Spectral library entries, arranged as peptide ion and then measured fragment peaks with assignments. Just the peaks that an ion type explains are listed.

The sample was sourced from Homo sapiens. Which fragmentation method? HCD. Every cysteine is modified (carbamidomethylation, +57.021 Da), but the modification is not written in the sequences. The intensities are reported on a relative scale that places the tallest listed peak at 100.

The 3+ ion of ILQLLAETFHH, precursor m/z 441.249
> 156.078	64 y1
> 199.181	100 a2
> 214.155	36 int. LQ-CO
> 227.176	34 b2
> 242.151	68 int. LQ
> 275.126	43 y2-H2O
> 285.135	9 int. FH
> 293.137	16 y2
> 326.647	14 y5-H2O(2+)
> 338.209	19 b3-NH3
> 355.237	87 b3
> 415.222	9 int. LAET
> 468.319	20 b4
> 539.279	17 y9-H2O(2+)
> 539.779	33 y9-NH3(2+)
> 541.253	35 y4
> 652.290	16 y5-H2O
> 670.298	54 y5
> 723.328	12 y6-H2O
> 741.330	76 y6
> 854.424	35 y7
> 967.509	17 y8
Conf.: 99%

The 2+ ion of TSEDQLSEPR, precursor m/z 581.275
> 161.093	14 a2
> 171.077	15 b2-H2O
> 175.120	16 y1
> 189.088	12 b2
> 199.072	6 int. SE-H2O
> 217.083	6 int. SE
> 244.094	7 int. DQ
> 255.147	10 y2-NH3
> 272.173	100 y2
> 300.121	6 b3-H2O
> 314.101	2 int. SED-H2O
> 332.110	2 int. SED
> 355.127	6 int. EDQ-H2O
> 357.181	3 int. DQL
> 373.137	3 int. EDQ
> 401.216	6 y3
> 415.150	2 b4-H2O
> 433.161	3 b4
> 488.249	37 y4
> 543.212	2 b5-H2O
> 601.333	29 y5
> 711.380	3 y6-H2O
> 712.370	10 y6-NH3
> 729.392	19 y6
> 844.424	19 y7
> 955.451	3 y8-H2O
> 973.464	12 y8
> 1060.489	2 y9
Conf.: 99%

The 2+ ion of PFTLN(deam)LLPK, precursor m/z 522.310
> 120.081	18 immonium F
> 129.102	20 y1-H2O
> 130.086	5 y1-NH3
> 147.113	14 y1
> 187.144	5 int. TL-CO
> 199.181	16 int. LL-CO
> 201.124	7 int. LN(deam)-CO
> 215.139	5 int. TL
> 217.134	88 a2
> 226.156	19 y2-H2O
> 227.175	20 int. LL
> 229.119	7 int. LN(deam)
> 244.166	100 y2
> 245.129	32 b2
> 249.124	6 int. FT
> 328.166	14 b3-H2O
> 342.204	8 int. LN(deam)L
> 346.176	20 b3
> 357.250	18 y3
> 441.250	6 b4-H2O
> 443.251	6 int. TLN(deam)L
> 470.334	29 y4
> 513.306	9 precursor-H2O(2+)
> 574.289	7 b5
> 585.361	27 y5
> 669.364	9 b6-H2O
> 687.372	6 b6
> 698.443	11 y6
> 781.482	4 y7-H2O
> 782.445	8 b7-H2O
> 799.493	53 y7
> 928.549	11 y8-H2O
> 946.562	34 y8
Conf.: 99%

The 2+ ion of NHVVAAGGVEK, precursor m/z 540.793
> 129.102	20 y1-H2O
> 130.086	10 y1-NH3
> 143.118	5 int. VA-CO
> 147.113	18 y1
> 171.112	4 int. VA
> 209.139	6 int. HV-CO
> 214.118	3 int. GGV
> 224.114	10 a2
> 235.082	55 b2-NH3
> 237.134	8 int. HV
> 252.109	100 b2
> 258.144	19 y2-H2O
> 276.155	16 y2
> 285.155	4 int. AGGV
> 333.166	8 b3-H2O
> 334.150	15 b3-NH3
> 343.161	3 int. GGVE
> 351.177	43 b3
> 375.223	5 y3
> 432.244	7 y4
> 433.218	5 b4-NH3
> 450.244	9 b4
> 483.770	9 y10(2+)
> 489.265	16 y5
> 504.256	3 b5-NH3
> 521.282	6 b5
> 532.278	5 precursor-NH3(2+)
> 560.303	18 y6
> 592.319	6 b6
> 631.339	31 y7
> 689.333	3 b8-NH3
> 706.362	12 b8
> 712.394	3 y8-H2O
> 730.408	59 y8
> 829.476	40 y9
Conf.: 99%

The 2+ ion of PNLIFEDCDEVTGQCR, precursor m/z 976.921
> 133.043	9 immonium C(cam)
> 175.119	17 y1
> 212.103	93 b2
> 307.176	12 b3-H2O
> 325.187	100 b3
> 335.149	9 y2
> 341.218	19 int. NLI
> 410.276	10 a4
> 438.269	11 b4
> 520.228	13 y4
> 621.279	13 y5
> 720.341	14 y6
> 849.385	18 y7
> 1124.434	18 y9
> 1239.460	19 y10
> 1368.515	32 y11
> 1515.582	58 y12
Conf.: 90%